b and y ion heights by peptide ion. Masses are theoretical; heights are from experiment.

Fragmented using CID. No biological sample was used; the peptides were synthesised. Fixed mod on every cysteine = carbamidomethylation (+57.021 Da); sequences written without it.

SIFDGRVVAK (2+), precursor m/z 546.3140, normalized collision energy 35
{446.256, 999} <y8^2>
{891.505, 689} <y8>
{874.478, 449} <b8>
{945.515, 424} <b9>
{629.409, 422} <y6>
{744.436, 278} <y7>
{315.208, 199} <y6^2>
{201.123, 181} <b2>
{218.150, 159} <y2>
{502.798, 155} <y9^2>
{463.219, 115} <b4>
{775.410, 78} <b7>
{437.743, 76} <b8^2>
{520.240, 74} <b5>
{572.388, 69} <y5>
{416.287, 68} <y4>
{372.722, 44} <y7^2>
{317.218, 41} <y3>
{676.341, 35} <b6>
{348.192, 29} <b3>
{338.674, 15} <b6^2>
{388.208, 7} <b7^2>
{1004.589, 3} <y9>

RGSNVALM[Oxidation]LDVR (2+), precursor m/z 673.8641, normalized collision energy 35
{1073.541, 999} <b10>
{274.187, 889} <y2>
{567.303, 39} <y10^2>
{1133.598, 32} <y10>
{698.394, 27} <b7>
{1172.609, 25} <b11>
{585.310, 21} <b6>
{1190.620, 19} <y11>
{845.430, 17} <b8>
{415.205, 14} <b4>
{649.334, 13} <y5>
{958.514, 12} <b9>
{514.273, 12} <b5>
{537.274, 10} <b10^2>
{833.455, 8} <y7>
{423.219, 8} <b8^2>
{762.418, 7} <y6>
{502.298, 6} <y4>
{301.162, 6} <b3>
{214.130, 6} <b2>
{389.214, 6} <y3>
{932.523, 5} <y8>
{1046.566, 3} <y9>
{349.701, 2} <b7^2>
{417.231, 1} <y7^2>

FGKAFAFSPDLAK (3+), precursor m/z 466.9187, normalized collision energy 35
{543.314, 999} <y5>
{630.346, 707} <y6>
{622.335, 474} <b6>
{315.676, 390} <y6^2>
{385.205, 381} <b7^2>
{428.721, 336} <b8^2>
{272.160, 328} <y5^2>
{389.211, 275} <y7^2>
{769.403, 193} <b7>
{311.671, 173} <b6^2>
{626.340, 144} <y12^2>
{626.822, 144} <b12^2>
{777.414, 140} <y7>
{551.298, 127} <b5>
{856.435, 96} <b8>
{333.192, 82} <b3>
{331.234, 74} <y3>
{446.261, 64} <y4>
{597.830, 41} <y11^2>
{404.229, 34} <b4>
{534.761, 34} <b10^2>
{424.729, 26} <y8^2>
{276.152, 18} <b5^2>
{147.113, 17} <y1>
{205.097, 16} <b2>
{591.303, 14} <b11^2>
{218.150, 13} <y2>
{848.451, 7} <y8>
{477.248, 7} <b9^2>
{498.263, 3} <y9^2>
{223.634, 3} <y4^2>
{167.100, 1} <b3^2>
{166.121, 1} <y3^2>
{953.488, 1} <b9>
{1066.557, 1} <y10>
{995.520, 1} <y9>

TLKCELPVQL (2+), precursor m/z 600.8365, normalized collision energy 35
{745.391, 999} <b6>
{456.282, 897} <y4>
{535.289, 612} <b9^2>
{941.512, 295} <b8>
{986.534, 139} <y8>
{260.160, 137} <y2>
{569.366, 107} <y5>
{632.307, 93} <b5>
{471.260, 64} <b8^2>
{858.439, 53} <y7>
{1069.571, 39} <b9>
{215.139, 34} <b2>
{421.726, 32} <b7^2>
{842.444, 17} <b7>
{343.234, 17} <b3>
{359.229, 14} <y3>
{503.265, 10} <b4>
{493.771, 9} <y8^2>
{550.313, 7} <y9^2>
{373.199, 6} <b6^2>
{698.408, 4} <y6>
{1099.618, 1} <y9>

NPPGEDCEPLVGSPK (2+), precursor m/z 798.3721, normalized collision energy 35
{741.351, 999} <y14^2>
{692.824, 896} <y13^2>
{1384.641, 223} <y13>
{697.424, 99} <y7>
{986.498, 93} <y9>
{1101.525, 72} <y10>
{1287.589, 58} <y12>
{388.219, 57} <y4>
{1208.525, 41} <b11>
{899.320, 30} <b8>
{826.467, 29} <y8>
{487.287, 27} <y5>
{610.247, 26} <b6>
{1352.579, 17} <b13>
{1230.567, 14} <y11>
{495.220, 14} <b5>
{244.166, 11} <y2>
{331.198, 10} <y3>
{1109.457, 8} <b10>
{770.277, 8} <b7>
{1265.547, 7} <b12>
{309.156, 6} <b3>
{600.372, 5} <y6>
{644.298, 4} <y12^2>
{366.177, 4} <b4>
{551.266, 3} <y10^2>
{996.373, 3} <b9>
{349.216, 2} <y7^2>
{1481.694, 1} <y14>
{1449.631, 1} <b14>

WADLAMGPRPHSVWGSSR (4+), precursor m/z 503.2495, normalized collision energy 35
{608.637, 999} <y17^3>
{592.284, 704} <y5>
{485.242, 222} <y13^3>
{546.616, 220} <y15^3>
{406.204, 188} <y4>
{458.225, 151} <y8^2>
{258.124, 149} <b2>
{473.571, 129} <b13^3>
{296.646, 103} <y5^2>
{441.562, 97} <y12^3>
{661.839, 90} <y12^2>
{508.921, 84} <y14^3>
{486.235, 83} <b4>
{727.359, 75} <y13^2>
{440.549, 55} <b12^3>
{709.854, 46} <b13^2>
{535.598, 41} <b14^3>
{633.329, 38} <y11^2>
{390.204, 36} <y10^3>
{691.352, 28} <y6>
{346.180, 27} <y6^2>
{262.151, 25} <y2>
{349.183, 25} <y3>
{373.151, 21} <b3>
{175.095, 19} <y3^2>
{175.119, 19} <y1>
{554.605, 19} <b15^3>
{338.170, 16} <y9^3>
{612.626, 15} <b17^3>
{422.555, 14} <y11^3>
{557.272, 14} <b5>
{688.312, 13} <b6>
{583.616, 12} <b16^3>
{778.384, 10} <y7>
{831.404, 5} <b15^2>
{203.606, 4} <y4^2>
{876.934, 3} <y16^2>
{745.334, 3} <b7>
{1012.496, 2} <y9>
{1095.540, 1} <b10>
{506.752, 1} <y9^2>
{874.920, 1} <b16^2>
{842.387, 1} <b8>

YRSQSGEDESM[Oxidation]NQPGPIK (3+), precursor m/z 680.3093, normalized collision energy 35
{764.802, 999} <b13^2>
{511.324, 876} <y5>
{946.908, 531} <b17^2>
{841.839, 155} <b15^2>
{494.250, 155} <y9^2>
{753.425, 141} <y7>
{643.751, 140} <b11^2>
{938.429, 127} <y17^2>
{639.382, 114} <y6>
{813.328, 92} <b14^2>
{616.285, 87} <y11^2>
{622.294, 83} <b5>
{987.493, 79} <y9>
{808.358, 78} <b7>
{1052.428, 69} <b9>
{923.385, 68} <b8>
{900.461, 68} <y8>
{357.250, 63} <y3>
{709.317, 56} <y13^2>
{570.234, 55} <b10^2>
{700.773, 52} <b12^2>
{414.271, 50} <y4>
{450.734, 49} <y8^2>
{535.262, 46} <b4>
{526.718, 38} <b9^2>
{890.366, 32} <b16^2>
{462.196, 28} <b8^2>
{558.771, 27} <y10^2>
{752.833, 26} <y14^2>
{860.378, 17} <y16^2>
{320.172, 15} <b2>
{320.195, 15} <y6^2>
{1139.460, 15} <b10>
{377.216, 13} <y7^2>
{1116.535, 12} <y10>
{1231.562, 11} <y11>
{256.166, 9} <y5^2>
{407.204, 8} <b3>
{311.651, 8} <b5^2>
{404.683, 7} <b7^2>
{260.197, 6} <y2>
{1286.495, 5} <b11>
{340.162, 3} <b6^2>
{1528.597, 2} <b13>

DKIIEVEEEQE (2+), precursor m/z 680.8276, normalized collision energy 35
{698.408, 999} <b6>
{663.247, 731} <y5>
{891.358, 433} <y7>
{470.297, 410} <b4>
{827.451, 321} <b7>
{599.340, 300} <b5>
{762.315, 277} <y6>
{1085.536, 166} <b9>
{534.204, 140} <y4>
{1213.595, 132} <b10>
{956.494, 122} <b8>
{607.301, 108} <b10^2>
{276.119, 77} <y2>
{1004.442, 70} <y8>
{357.213, 49} <b3>
{1117.526, 49} <y9>
{405.162, 45} <y3>
{543.272, 18} <b9^2>
{244.129, 18} <b2>
{478.750, 2} <b8^2>
{349.708, 1} <b6^2>
{414.229, 1} <b7^2>
{1245.621, 1} <y10>

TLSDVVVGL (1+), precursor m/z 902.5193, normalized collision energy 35
{714.403, 999} <b7>
{615.335, 723} <b6>
{771.425, 556} <b8>
{516.266, 176} <b5>
{601.356, 103} <y6>
{387.260, 53} <y4>
{417.198, 51} <b4>
{688.388, 50} <y7>
{302.171, 33} <b3>
{486.329, 27} <y5>
{288.192, 4} <y3>
{801.472, 2} <y8>

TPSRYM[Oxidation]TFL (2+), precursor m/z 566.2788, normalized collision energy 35
{500.731, 999} <b8^2>
{752.340, 243} <b6>
{853.387, 229} <b7>
{515.755, 175} <y8^2>
{279.170, 132} <y2>
{427.197, 124} <b7^2>
{933.450, 82} <y7>
{1000.456, 66} <b8>
{442.241, 62} <b4>
{380.218, 61} <y3>
{605.304, 59} <b5>
{690.317, 37} <y5>
{527.253, 29} <y4>
{376.673, 27} <b6^2>
{199.108, 19} <b2>
{846.418, 18} <y6>
{467.229, 12} <y7^2>
{1030.503, 8} <y8>
{286.140, 2} <b3>
{423.713, 2} <y6^2>

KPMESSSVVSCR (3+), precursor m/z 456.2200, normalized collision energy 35
{521.250, 999} <y4>
{422.182, 929} <y3>
{423.705, 694} <b8^2>
{473.239, 666} <b9^2>
{441.211, 557} <y8^2>
{261.129, 427} <y4^2>
{846.403, 307} <b8>
{226.155, 182} <b2>
{335.150, 128} <y2>
{747.334, 125} <b7>
{310.663, 110} <y5^2>
{354.179, 93} <y6^2>
{620.318, 76} <y5>
{516.755, 70} <b10^2>
{287.139, 69} <b5^2>
{211.594, 69} <y3^2>
{660.302, 56} <b6>
{374.171, 44} <b7^2>
{707.350, 21} <y6>
{357.195, 18} <b3>
{486.238, 18} <b4>
{596.770, 18} <b11^2>
{573.270, 17} <b5>
{330.655, 17} <b6^2>
{945.471, 15} <b9>
{397.695, 13} <y7^2>
{175.119, 12} <y1>
{168.078, 2} <y2^2>
{881.415, 1} <y8>

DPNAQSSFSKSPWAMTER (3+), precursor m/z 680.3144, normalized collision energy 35
{821.388, 999} <y14^2>
{757.359, 959} <y13^2>
{445.713, 741} <y7^2>
{856.907, 737} <y15^2>
{890.419, 570} <y7>
{913.928, 451} <y16^2>
{607.287, 394} <y5>
{713.843, 271} <y12^2>
{536.250, 249} <y4>
{793.366, 242} <y6>
{398.167, 222} <b4>
{752.347, 222} <b14^2>
{489.229, 205} <y8^2>
{977.451, 184} <y8>
{596.793, 182} <y10^2>
{1149.517, 176} <b11>
{526.226, 173} <b5>
{575.262, 159} <b11^2>
{716.828, 148} <b13^2>
{670.327, 143} <y11^2>
{623.789, 112} <b12^2>
{613.258, 112} <b6>
{1062.485, 105} <b10>
{847.358, 104} <b8>
{934.390, 103} <b9>
{405.209, 82} <y3>
{553.277, 74} <y9^2>
{327.130, 70} <b3>
{531.746, 55} <b10^2>
{817.867, 55} <b15^2>
{700.290, 44} <b7>
{213.087, 28} <b2>
{397.187, 28} <y6^2>
{304.147, 20} <y5^2>
{304.162, 20} <y2>
{932.912, 17} <b17^2>
{962.455, 13} <y17^2>
{1192.578, 8} <y10>
{1105.546, 6} <y9>
{1426.678, 3} <y12>
{1246.570, 2} <b12>
{1432.649, 2} <b13>
{268.628, 1} <y4^2>
{1503.686, 1} <b14>
{203.108, 1} <y3^2>